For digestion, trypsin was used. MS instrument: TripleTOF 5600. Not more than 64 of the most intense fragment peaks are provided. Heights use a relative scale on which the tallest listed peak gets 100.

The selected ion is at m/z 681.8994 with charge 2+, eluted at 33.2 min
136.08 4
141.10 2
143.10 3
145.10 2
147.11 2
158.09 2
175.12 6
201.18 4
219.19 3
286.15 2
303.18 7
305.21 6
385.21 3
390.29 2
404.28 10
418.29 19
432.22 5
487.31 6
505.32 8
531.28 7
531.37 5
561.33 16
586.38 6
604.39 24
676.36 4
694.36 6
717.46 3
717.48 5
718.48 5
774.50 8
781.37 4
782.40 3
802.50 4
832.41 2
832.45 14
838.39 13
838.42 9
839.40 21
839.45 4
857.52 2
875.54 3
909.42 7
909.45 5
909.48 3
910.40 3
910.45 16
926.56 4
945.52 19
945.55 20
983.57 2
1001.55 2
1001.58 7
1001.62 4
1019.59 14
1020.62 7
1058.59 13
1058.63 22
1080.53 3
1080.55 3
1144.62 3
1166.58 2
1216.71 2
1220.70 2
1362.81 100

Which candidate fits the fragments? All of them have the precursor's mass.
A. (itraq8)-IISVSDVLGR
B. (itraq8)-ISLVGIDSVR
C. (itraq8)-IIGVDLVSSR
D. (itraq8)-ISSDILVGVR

The answer is C, (itraq8)-IIGVDLVSSR. How many b and y ions does each candidate match? 6 for A, 6 for B, 8 for C and 4 for D.

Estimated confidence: very high
Interpreted peaks: 175.12 y1, 561.33 y5, 676.36 y6, 832.45 y8, 945.55 y9, 418.29 b1, 531.37 b2, 802.50 b5, 158.09 y1-NH3, 774.50 a5, 1362.81 precursor, 305.21 intact tag